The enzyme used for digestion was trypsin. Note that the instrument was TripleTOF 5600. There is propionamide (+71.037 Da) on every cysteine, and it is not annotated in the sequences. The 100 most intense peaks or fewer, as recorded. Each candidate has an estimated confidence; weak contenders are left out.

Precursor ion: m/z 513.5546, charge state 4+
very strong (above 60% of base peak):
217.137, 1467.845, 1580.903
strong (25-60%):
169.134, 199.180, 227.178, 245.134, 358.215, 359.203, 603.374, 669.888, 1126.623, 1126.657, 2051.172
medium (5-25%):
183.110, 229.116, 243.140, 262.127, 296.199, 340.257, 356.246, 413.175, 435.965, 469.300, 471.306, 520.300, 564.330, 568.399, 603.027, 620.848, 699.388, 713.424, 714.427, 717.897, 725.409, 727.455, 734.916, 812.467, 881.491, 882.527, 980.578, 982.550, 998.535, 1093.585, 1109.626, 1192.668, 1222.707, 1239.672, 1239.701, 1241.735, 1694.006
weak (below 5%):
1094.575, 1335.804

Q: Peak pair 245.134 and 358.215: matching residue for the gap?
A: Peak-to-peak difference 113.081; matches leucine or isoleucine (L/I), residue mass 113.084.

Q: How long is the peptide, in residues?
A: The peptide is 18 residues long.

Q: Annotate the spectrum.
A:
* 217.137 = a2+
* 229.116 = internal EV
* 245.134 = b2+
* 340.257 = internal LLL
* 358.215 = b3+
* 469.300 = internal LLLE
* 471.306 = b4+
* 520.300 = y9++
* 603.027 = y16+++
* 669.888 = y12++
* 713.424 = b6+
* 725.409 = y13-H2O++
* 982.550 = y8+
* 1126.623 = y10+
* 1239.701 = y11+
* 1467.845 = b13+
* 1580.903 = y14+
* 1694.006 = y15+

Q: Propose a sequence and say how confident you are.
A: LMLLLEVISGERLPKPDK
Confidence: very high
Runners-up: none in contention

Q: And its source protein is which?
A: Alpha-actinin-3 (A0A8C4FFA3), residues 53 to 70; it is shared, with other genes numbering 8.

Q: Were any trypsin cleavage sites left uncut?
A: 1: after R12.